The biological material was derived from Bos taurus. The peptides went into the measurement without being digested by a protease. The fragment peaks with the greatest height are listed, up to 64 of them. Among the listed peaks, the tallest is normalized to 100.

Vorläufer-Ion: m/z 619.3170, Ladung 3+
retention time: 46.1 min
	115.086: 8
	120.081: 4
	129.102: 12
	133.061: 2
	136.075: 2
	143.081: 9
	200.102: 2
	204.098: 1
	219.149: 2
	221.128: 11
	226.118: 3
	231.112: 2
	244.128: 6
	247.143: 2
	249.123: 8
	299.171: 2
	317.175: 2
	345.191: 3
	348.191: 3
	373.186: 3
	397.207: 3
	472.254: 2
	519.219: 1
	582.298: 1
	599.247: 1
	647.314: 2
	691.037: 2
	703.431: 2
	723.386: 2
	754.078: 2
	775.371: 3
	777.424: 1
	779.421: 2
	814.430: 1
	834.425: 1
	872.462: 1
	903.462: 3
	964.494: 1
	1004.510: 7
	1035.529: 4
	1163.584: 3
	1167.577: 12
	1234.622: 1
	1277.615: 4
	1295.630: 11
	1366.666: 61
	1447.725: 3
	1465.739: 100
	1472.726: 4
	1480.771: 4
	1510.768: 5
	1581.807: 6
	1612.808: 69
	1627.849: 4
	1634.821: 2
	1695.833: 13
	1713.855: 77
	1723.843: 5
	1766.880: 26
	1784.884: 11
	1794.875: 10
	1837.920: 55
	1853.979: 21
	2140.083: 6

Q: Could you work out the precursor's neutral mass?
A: 1854.929 Da, where the mass equals 3 times (m/z − 1.00728).

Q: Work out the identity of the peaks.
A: y2 +GG 133.061, y3 +A 204.098, y5 +WE 519.219, y6 +K 647.314, y7 +Q 775.371, y8 +K 903.462, y9 +T 1004.510, y10 +Y 1167.577, y11 +Q 1295.630, y12 +A 1366.666, y13 +V 1465.739, y14 +F 1612.808, y15 +T 1713.855, y16 +A 1784.884, b2 +AA 143.081, b3 +T 244.128, y11-H2O 1277.615, y13-H2O 1447.725, y15-H2O 1695.833, y16-H2O 1766.880, b3-H2O 226.118, b4-H2O 373.186, b5-H2O 472.254, b14-H2O 1634.821, a2 115.086, AQ internal 200.102, FV-CO internal 219.149, TF-CO internal 221.128, TF-H2O internal 231.112, FV internal 247.143, TF internal 249.123, VAQ internal 299.171, TFV internal 348.191, imm(F) 120.081, imm(Y) 136.075

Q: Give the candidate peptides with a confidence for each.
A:
1. AATFVAQYTKQKWEAGG, probability 99%

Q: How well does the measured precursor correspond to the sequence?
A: The error is +1.5 ppm, given a calculated m/z of 619.3161.